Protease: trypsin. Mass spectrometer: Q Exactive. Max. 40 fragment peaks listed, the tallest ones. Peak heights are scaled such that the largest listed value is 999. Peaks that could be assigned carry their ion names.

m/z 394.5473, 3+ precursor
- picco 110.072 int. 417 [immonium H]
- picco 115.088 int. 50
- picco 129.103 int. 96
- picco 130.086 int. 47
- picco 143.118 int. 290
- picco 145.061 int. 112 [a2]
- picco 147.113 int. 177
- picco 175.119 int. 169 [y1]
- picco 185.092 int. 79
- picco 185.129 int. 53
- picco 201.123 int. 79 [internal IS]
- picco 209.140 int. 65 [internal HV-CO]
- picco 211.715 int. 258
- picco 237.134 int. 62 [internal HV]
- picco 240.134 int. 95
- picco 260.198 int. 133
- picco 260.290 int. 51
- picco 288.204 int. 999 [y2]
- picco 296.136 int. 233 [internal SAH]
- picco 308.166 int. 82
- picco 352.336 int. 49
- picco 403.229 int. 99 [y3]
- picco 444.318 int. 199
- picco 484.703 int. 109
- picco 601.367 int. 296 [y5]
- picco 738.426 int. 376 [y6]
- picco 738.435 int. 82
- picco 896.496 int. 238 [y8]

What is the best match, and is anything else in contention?
DGISAHVVDLR [near certain]